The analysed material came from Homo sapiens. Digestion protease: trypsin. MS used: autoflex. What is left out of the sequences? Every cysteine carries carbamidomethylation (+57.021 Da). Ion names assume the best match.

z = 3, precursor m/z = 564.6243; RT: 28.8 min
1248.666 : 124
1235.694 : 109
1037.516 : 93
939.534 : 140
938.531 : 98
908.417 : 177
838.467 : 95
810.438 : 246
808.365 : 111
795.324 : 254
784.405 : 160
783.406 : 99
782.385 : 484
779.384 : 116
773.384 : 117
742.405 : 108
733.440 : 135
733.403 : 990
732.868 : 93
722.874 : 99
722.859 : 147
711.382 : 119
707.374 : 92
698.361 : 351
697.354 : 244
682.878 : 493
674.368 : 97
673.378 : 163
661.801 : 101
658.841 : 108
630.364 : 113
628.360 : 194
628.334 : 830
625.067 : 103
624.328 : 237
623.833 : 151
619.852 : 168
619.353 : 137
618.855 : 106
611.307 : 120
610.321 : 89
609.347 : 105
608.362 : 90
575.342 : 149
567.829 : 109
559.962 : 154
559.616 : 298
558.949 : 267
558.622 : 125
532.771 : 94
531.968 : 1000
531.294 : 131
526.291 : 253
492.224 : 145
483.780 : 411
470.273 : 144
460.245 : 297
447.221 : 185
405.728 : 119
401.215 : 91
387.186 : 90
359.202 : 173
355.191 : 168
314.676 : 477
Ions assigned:
359.202	y3 +PSR
460.245	y4 +T
531.294	y5 +A
628.334	y6 +P
314.676	y6^2
795.324	y7 +S(ph)
908.417	y8 +L
623.833	y11^2 +PIK
782.385	y14^2 +TES
532.771	b9^2
610.321	y6-18
611.307	y6-17
697.354	y7-98
810.438	y8-98
405.728	y8-98^2
938.531	y9-98
682.878	y13-98^2
722.859	y13-18^2
733.403	y14-98^2
773.384	y14-18^2
483.780	b9-98^2
567.829	b11-98^2
1235.694	b12-98
658.841	b12-17^2
531.968	p-98^3
558.622	p-18^3
558.949	p-17^3
Peptide call: KTESPIKLS(ph)PATPSR, probability 99%
Monoisotopic mass: 1690.8655 Da
Error: -8.5 ppm
Explained intensity: 60%
Cleavages seen: 8 of 14